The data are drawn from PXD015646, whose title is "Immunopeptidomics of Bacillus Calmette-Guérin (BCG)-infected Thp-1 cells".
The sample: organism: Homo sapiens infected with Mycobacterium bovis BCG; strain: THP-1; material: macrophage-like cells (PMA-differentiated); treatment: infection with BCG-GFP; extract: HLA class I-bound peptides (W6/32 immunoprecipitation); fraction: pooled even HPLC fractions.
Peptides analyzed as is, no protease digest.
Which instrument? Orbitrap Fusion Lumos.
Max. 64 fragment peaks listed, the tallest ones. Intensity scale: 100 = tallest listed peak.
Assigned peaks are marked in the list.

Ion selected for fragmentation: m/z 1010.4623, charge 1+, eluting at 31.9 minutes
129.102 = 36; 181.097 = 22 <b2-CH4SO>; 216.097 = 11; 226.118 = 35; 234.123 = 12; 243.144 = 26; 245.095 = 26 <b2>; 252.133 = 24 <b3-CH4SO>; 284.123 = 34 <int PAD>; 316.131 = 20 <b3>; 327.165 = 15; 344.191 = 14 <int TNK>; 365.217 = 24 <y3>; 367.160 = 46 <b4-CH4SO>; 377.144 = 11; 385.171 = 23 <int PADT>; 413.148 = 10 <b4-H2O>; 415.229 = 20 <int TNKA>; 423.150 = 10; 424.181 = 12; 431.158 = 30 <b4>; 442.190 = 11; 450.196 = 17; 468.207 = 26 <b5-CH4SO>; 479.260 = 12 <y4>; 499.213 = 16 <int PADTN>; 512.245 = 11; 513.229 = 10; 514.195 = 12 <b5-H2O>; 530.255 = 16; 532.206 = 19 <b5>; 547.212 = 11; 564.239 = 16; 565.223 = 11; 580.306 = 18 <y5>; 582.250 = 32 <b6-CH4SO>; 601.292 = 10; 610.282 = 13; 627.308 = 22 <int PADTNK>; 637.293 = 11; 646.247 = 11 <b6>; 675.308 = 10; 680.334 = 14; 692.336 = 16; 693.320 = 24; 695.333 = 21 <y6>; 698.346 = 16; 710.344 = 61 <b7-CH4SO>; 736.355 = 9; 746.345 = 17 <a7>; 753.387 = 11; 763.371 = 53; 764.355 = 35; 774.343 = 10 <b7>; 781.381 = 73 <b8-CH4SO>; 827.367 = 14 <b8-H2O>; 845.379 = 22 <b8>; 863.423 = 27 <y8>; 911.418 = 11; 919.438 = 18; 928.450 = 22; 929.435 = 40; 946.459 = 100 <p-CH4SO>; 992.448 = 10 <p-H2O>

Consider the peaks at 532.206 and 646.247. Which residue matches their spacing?
A gap of 114.041 fits asparagine (N), residue mass 114.043.

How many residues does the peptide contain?
Its length is 9 residues.

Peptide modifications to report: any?
Yes, the peptide carries oxidation on M1.

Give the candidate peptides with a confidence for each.
M[Oxidation]PADTNKAF
Estimated confidence: confident, 99%

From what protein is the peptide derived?
ER membrane protein complex subunit 3 (EMC3, Q9P0I2, Homo sapiens), residues 210 to 218.